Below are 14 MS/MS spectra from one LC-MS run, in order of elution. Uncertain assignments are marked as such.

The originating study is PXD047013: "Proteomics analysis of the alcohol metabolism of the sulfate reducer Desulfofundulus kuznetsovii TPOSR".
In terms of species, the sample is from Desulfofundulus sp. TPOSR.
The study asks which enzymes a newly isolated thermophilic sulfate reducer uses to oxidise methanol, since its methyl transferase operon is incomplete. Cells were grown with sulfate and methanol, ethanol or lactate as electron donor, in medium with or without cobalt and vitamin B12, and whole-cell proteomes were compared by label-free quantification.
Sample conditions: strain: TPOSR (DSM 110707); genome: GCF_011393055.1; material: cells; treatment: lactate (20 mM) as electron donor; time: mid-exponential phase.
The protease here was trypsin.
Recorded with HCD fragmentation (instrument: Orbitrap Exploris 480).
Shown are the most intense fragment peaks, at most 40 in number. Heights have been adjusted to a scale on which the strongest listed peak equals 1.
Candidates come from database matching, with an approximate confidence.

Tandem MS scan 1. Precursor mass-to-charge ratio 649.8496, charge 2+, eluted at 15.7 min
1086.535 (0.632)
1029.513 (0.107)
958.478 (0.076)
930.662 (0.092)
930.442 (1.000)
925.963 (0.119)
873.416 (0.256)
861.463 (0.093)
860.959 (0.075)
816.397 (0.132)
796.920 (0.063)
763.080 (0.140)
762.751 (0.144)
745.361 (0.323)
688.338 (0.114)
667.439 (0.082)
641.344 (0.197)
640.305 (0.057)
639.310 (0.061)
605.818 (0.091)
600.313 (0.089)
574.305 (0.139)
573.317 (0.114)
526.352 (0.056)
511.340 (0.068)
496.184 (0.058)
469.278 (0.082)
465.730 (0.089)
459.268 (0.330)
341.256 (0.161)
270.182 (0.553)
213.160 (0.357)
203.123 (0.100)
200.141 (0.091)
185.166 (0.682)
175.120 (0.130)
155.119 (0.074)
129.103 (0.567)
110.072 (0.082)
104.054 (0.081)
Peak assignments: 175.120: y1 +R | 459.268: y4 +AVN | 574.305: y5 +N[+0.9840] | 688.338: y6 +N | 745.361: y7 +G | 816.397: y8 +A | 873.416: y9 +G | 930.442: y10 +G | 465.730: y10^2 | 1029.513: y11 +V | 1086.535: y12 +G | 600.313: y13^2 +I | 213.160: b2 +VI | 270.182: b3 +G | 185.166: a2
First choice: VIGVGGAGNN[+0.9840]AVNR - tentative; alternatively VIGVGGAGN[+0.9840]NAVNR - doubtful
The site of the modification is ambiguous.
Protein: Cell division protein FtsZ (ftsZ, A0A1M6CE60)
Neutral mass: 1297.685 Da

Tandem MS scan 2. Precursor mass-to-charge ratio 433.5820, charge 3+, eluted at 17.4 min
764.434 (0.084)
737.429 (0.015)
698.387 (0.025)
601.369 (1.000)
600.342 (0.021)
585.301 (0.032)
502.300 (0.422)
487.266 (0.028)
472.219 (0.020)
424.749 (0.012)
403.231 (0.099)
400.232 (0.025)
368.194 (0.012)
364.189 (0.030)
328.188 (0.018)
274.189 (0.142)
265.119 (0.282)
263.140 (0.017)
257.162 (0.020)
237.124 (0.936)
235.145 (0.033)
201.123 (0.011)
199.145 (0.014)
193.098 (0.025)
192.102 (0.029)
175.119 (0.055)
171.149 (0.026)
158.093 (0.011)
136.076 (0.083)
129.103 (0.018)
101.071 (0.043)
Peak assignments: 175.119: y1 +R | 400.232: y4 +PGA | 487.266: y5 +S | 600.342: y6 +I | 472.219: b4 | 585.301: b5 +I | 698.387: b6 +I | 158.093: y1-NH3
First choice: RGEEIIISPGAR selected as M+1 - fairly confident
Chemical formula: C55H96N18O18
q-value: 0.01
Protein: Trk system potassium uptake protein TrkA (SAMN02745219_01385, A0A1M6F708)
Neutral mass: 1297.724 Da (M+1 peak)
Order not fixed by the main ion series: R1-E4, P9-A11

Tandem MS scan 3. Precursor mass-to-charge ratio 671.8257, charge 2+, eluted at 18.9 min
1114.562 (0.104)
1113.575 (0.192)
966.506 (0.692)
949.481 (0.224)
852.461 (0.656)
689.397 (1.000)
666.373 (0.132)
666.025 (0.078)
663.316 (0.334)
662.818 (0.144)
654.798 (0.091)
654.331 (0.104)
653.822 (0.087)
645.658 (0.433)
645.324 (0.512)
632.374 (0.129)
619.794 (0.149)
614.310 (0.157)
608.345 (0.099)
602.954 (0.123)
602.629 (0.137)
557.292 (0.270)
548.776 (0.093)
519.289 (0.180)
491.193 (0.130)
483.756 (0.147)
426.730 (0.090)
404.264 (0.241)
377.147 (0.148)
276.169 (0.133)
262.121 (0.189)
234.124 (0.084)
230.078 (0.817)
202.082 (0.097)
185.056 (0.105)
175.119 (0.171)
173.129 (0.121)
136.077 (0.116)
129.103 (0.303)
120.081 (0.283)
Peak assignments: 175.119: y1 +R | 276.169: y2 +T | 404.264: y3 +K | 519.289: y4 +D | 632.374: y5 +L | 689.397: y6 +G | 852.461: y7 +Y | 426.730: y7^2 | 966.506: y8 +N | 483.756: y8^2 | 1113.575: y9 +F | 557.292: y9^2 | 614.310: y10^2 +N | 230.078: b2 +N[+0.9840]N | 377.147: b3 +F | 491.193: b4 +N | 949.481: y8-NH3 | 548.776: y9-NH3^2 | 202.082: a2 | 662.818: precursor-H2O^2 | 663.316: precursor-NH3^2 | 234.124: int NF-CO | 262.121: int NF | 120.081: F immonium | 136.077: Y immonium
First choice: N[+0.9840]NFNYGLDKTR - fairly confident
Chemical formula: C58H87N17O20
Error: +4.1 ppm
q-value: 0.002
Protein: Quinone-modifying oxidoreductase subunit QmoA (SAMN02745219_03059, A0A1M6L541)
Neutral mass: 1341.637 Da
Order not fixed by the main ion series: none

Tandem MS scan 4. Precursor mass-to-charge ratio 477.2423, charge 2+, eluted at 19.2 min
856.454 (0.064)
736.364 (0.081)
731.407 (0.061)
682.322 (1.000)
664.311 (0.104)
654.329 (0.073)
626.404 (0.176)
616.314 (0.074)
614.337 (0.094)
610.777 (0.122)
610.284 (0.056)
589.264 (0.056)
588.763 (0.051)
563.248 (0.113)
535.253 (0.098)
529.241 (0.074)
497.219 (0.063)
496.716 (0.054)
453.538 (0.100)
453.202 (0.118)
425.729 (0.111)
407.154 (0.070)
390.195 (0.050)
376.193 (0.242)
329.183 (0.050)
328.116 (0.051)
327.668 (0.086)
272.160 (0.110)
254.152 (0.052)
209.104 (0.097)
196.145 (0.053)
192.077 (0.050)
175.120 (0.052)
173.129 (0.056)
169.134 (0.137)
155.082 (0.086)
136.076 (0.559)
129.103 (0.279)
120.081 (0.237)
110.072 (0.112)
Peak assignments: 272.160: y3 +PVG | 329.183: y4 +G | 682.322: b6 | 390.195: b7^2 +P | 254.152: y3-H2O | 664.311: b6-H2O | 654.329: a6 | 155.082: int GP | 407.154: int DAYG | 120.081: F immonium | 136.076: Y immonium
First choice: FKDAYGPVG - tentative
Neutral mass: 952.470 Da

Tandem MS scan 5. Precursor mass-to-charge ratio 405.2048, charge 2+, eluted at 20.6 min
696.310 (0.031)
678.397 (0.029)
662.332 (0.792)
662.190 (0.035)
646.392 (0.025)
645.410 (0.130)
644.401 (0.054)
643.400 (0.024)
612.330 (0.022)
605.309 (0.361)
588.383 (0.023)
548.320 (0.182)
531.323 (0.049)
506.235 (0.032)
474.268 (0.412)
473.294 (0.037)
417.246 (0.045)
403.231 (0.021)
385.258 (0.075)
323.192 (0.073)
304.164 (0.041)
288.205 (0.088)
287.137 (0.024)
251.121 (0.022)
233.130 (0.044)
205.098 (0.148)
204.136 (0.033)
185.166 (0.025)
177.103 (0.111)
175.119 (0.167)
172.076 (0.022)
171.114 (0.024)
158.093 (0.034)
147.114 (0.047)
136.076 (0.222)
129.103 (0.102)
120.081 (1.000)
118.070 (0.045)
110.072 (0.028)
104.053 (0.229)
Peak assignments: 175.119: y1 +R | 304.164: y2 +E | 417.246: y3 +I | 474.268: y4 +G | 605.309: y5 +M | 662.332: y6 +G | 205.098: b2 +FG | 158.093: y1-NH3 | 287.137: y2-NH3 | 177.103: a2 | 171.114: int GI | 104.053: M immonium | 120.081: F immonium
First choice: FGMGIER - confident
Chemical formula: C35H56N10O10S
Error: +6.0 ppm
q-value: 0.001
Neutral mass: 808.395 Da
Order not fixed by the main ion series: none

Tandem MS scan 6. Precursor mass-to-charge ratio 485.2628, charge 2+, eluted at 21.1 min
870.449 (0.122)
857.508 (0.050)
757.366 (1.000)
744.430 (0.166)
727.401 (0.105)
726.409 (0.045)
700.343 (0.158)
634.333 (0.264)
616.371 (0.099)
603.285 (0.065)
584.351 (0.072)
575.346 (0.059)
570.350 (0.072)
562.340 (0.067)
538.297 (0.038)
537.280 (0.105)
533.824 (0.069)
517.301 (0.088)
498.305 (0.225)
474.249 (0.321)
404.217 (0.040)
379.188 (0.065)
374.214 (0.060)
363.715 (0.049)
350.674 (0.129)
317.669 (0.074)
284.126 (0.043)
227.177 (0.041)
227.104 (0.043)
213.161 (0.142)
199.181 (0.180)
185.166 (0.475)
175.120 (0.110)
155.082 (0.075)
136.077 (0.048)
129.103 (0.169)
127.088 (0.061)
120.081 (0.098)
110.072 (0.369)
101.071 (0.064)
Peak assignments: 175.120: y1 +R | 474.249: y3 +PW[+15.9949] | 603.285: y4 +E | 700.343: y5 +P | 350.674: y5^2 | 757.366: y6 +G | 379.188: y6^2 | 870.449: y7 +L | 213.161: b2 +VL | 185.166: a2 | 127.088: int GP-CO | 155.082: int GP | 227.104: int PE | 284.126: int GPE
First choice: VLGPEPW[+15.9949]R - leaning; alternatively VLGPEP[+15.9949]WR - doubtful
The site of the modification is ambiguous.
Neutral mass: 968.511 Da

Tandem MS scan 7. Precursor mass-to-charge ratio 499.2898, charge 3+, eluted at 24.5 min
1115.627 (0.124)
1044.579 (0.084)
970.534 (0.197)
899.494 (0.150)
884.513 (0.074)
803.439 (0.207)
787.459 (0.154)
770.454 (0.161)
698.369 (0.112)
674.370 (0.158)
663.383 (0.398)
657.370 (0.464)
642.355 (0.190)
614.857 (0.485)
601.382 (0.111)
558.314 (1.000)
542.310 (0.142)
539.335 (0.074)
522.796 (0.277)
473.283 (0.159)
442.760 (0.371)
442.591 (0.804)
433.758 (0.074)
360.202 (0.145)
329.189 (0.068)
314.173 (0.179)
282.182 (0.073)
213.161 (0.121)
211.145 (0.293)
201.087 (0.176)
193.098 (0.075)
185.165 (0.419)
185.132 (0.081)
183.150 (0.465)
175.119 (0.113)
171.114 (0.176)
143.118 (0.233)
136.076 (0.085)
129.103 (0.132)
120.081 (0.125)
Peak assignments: none
First choice: not identified
Neutral mass: 1494.848 Da

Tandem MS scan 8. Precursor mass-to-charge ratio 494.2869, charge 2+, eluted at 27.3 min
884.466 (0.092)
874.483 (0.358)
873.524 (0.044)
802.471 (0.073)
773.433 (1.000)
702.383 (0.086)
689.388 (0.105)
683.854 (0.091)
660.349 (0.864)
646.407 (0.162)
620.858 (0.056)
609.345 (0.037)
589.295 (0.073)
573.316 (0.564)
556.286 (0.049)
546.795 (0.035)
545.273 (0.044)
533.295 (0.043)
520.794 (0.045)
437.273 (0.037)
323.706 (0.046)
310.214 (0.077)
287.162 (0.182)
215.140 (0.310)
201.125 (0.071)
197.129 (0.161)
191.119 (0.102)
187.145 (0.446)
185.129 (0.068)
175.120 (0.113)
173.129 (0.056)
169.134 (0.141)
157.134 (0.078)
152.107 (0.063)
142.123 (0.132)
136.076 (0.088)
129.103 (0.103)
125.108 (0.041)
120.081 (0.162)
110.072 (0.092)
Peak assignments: 175.120: y1 +R | 573.316: y4 +PW[+15.9949]V | 287.162: y4^2 | 660.349: y5 +S | 773.433: y6 +I | 874.483: y7 +T | 215.140: b2 +LT | 556.286: y4-NH3 | 197.129: b2-H2O | 310.214: b3-H2O | 187.145: a2 | 173.129: int IS-CO | 201.125: int IS
First choice: LTISPW[+15.9949]VR - leaning; alternatively LTISP[+15.9949]WVR - doubtful
The site of the modification is ambiguous.
Neutral mass: 986.559 Da

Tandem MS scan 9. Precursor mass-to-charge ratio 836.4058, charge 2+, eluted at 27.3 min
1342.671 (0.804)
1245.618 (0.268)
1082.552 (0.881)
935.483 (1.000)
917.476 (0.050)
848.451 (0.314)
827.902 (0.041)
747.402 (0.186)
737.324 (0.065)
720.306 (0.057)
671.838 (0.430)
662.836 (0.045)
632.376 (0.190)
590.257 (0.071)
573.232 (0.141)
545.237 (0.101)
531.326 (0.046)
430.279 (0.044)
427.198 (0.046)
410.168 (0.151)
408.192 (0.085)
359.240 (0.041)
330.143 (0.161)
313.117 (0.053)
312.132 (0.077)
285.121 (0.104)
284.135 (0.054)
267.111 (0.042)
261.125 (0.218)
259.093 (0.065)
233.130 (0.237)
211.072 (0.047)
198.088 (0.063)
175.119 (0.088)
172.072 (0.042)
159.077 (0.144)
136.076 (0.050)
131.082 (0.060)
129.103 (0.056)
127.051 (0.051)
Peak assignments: 175.119: y1 +R | 359.240: y3 +AL | 430.279: y4 +A | 531.326: y5 +T | 632.376: y6 +T | 747.402: y7 +D | 848.451: y8 +T | 935.483: y9 +S | 1082.552: y10 +F | 1245.618: y11 +Y | 1342.671: y12 +P | 671.838: y12^2 | 159.077: b2 +GT | 330.143: b4 +GN | 427.198: b5 +P | 590.257: b6 +Y | 737.324: b7 +F | 917.476: y9-H2O | 662.836: y12-H2O^2 | 198.088: b3-H2O | 312.132: b4-H2O | 313.117: b4-NH3 | 410.168: b5-NH3 | 573.232: b6-NH3 | 720.306: b7-NH3 | 131.082: a2 | 172.072: int GN | 233.130: int PY-CO | 261.125: int PY | 408.192: int PYF | 136.076: Y immonium
First choice: GTGNPYFSTDTTAALR - confident
Chemical formula: C72H110N20O26
Error: +4.2 ppm
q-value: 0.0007
Neutral mass: 1670.797 Da
Order not fixed by the main ion series: G1-T2, G3-N4, A14-L15

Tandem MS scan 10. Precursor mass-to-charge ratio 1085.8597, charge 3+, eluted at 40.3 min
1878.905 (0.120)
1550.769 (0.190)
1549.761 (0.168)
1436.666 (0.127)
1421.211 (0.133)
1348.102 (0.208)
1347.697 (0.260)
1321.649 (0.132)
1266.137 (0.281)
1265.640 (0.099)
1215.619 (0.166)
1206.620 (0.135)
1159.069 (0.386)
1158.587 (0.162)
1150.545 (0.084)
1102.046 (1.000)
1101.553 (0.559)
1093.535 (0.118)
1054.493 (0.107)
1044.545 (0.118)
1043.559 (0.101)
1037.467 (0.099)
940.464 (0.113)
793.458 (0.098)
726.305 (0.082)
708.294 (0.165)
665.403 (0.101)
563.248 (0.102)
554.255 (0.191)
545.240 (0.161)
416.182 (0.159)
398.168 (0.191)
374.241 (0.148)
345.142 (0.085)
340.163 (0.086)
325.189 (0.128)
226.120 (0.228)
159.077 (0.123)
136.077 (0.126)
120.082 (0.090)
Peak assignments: none
First choice: no confident match
Neutral mass: 3254.557 Da

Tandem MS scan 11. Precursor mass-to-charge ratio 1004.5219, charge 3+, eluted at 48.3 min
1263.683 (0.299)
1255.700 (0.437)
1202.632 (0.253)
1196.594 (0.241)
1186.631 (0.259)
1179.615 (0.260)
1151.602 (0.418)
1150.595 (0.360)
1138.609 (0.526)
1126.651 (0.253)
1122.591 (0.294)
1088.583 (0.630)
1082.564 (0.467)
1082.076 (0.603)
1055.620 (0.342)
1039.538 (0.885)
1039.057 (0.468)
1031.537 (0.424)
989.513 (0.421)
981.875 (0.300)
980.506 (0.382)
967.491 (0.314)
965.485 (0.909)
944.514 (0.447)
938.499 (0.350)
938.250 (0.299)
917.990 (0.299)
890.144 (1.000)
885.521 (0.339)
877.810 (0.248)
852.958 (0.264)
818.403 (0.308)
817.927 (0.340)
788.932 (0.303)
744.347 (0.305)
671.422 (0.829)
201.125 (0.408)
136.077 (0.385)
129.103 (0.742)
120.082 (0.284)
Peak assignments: 965.485: y8 | 1150.595: y10 +GK | 1263.683: y11 +L | 1196.594: b11 | 744.347: b13^2 +YQ | 129.103: y1-H2O | 817.927: y14-NH3^2 | 201.125: a2 | 120.082: F immonium | 136.077: Y immonium | 1151.602: y10 isotope
First choice: DIDPAQKADEIYQFLLGKPVYEQMAK selected as M+1 - tentative
Neutral mass: 3010.544 Da (M+1 peak)

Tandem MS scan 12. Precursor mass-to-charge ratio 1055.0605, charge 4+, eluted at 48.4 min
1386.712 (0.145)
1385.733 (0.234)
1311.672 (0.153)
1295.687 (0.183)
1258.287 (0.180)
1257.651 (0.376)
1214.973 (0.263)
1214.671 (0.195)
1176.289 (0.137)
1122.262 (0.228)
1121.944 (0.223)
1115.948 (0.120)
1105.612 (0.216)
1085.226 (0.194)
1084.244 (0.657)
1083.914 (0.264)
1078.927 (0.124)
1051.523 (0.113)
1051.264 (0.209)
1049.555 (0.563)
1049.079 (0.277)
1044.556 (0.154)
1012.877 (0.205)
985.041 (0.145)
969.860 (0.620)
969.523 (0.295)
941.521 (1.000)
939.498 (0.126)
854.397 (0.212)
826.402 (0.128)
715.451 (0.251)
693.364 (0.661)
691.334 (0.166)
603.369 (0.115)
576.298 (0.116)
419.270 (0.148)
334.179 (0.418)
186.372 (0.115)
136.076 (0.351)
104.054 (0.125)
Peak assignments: 715.451: y6 | 941.521: y17^2 | 985.041: y18^2 +S | 1105.612: y21^2 +LGA | 969.523: y27^3 | 1083.914: y30^3 +TLE | 334.179: b3 +IGY | 691.334: b6 +LED | 854.397: b7 +Y | 826.402: a7 | 136.076: Y immonium | 969.860: y27^3 isotope | 1084.244: y30^3 isotope
First choice: IGYLEDYITLEPGREAWLGASPPTQLSDVTLDVRELAK selected as M+1 - fairly confident
Chemical formula: C190H299N47O61
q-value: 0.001
Protein: CRISPR-associated protein, Csh2 family (SAMN02745219_03416, A0A1M6MEL9)
Neutral mass: 4216.213 Da (M+1 peak)
Order not fixed by the main ion series: I1-Y3, L4-D6, T9-E11, P12-W17, L18-A20, P22-D32, V33-K38

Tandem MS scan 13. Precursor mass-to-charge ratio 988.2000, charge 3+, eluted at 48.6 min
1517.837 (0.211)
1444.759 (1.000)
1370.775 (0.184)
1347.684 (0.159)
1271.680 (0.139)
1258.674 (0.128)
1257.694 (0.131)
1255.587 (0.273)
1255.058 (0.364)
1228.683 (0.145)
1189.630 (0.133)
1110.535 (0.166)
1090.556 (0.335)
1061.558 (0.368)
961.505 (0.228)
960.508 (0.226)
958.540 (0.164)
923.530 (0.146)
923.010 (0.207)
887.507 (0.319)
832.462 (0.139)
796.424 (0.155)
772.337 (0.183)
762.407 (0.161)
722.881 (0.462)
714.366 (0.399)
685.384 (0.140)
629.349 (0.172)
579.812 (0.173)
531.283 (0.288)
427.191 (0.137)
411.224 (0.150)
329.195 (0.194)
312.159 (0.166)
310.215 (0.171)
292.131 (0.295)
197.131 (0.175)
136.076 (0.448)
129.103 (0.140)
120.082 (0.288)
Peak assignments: 329.195: y3 +GPR | 961.505: y8 | 1090.556: y9 +E | 1189.630: y10 +V | 1347.684: y12 +GT | 1444.759: y13 +P | 722.881: y13^2 | 796.424: y14^2 +F | 685.384: b6 | 832.462: b7 +F | 960.508: b8 +Q | 1061.558: b9 +T | 531.283: b9^2 | 579.812: b10^2 +P | 1257.694: b11 +V | 629.349: b11^2 | 1370.775: b12 +L | 1517.837: b13 +F | 714.366: y13-NH3^2 | 197.131: int PV | 310.215: int PVL | 120.082: F immonium | 136.076: Y immonium
First choice: RQVGMLFQTPVLFPGTVEENLLYGPR selected as M+1 - confident
Chemical formula: C136H213N35O37S
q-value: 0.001
Protein: Putative ABC transport system ATP-binding protein (SAMN02745219_00156, A0A1M6AI33)
Neutral mass: 2961.578 Da (M+1 peak)
Order not fixed by the main ion series: R1-L6, G15-T16, E19-Y23, G24-R26

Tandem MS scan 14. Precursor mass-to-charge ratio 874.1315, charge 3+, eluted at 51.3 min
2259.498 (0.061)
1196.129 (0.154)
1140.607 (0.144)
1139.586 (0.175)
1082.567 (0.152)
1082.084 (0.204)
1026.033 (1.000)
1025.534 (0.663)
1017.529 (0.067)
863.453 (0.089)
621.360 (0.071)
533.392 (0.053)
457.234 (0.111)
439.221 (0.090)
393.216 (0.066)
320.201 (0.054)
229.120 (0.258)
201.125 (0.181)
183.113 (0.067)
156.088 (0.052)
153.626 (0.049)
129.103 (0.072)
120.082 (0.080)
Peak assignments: 621.360: y4 | 863.453: y13^2 | 1025.534: y16^2 +PNL | 1082.084: y17^2 +L | 1139.586: y18^2 +D | 1196.129: y19^2 +L | 229.120: b2 +EV | 457.234: b4 +LD | 439.221: b4-H2O | 201.125: a2 | 120.082: F immonium | 1026.033: y16^2 isotope
First choice: EVLDLPNLIEVQRNSYDWFLR selected as M+1 - fairly confident
Chemical formula: C120H183N31O35
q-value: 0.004
Protein: DNA-directed RNA polymerase subunit beta (rpoB, A0A1M6LZP6)
Neutral mass: 2619.373 Da (M+1 peak)
Order not fixed by the main ion series: E1-V2, P6-L8, I9-D17, W18-R21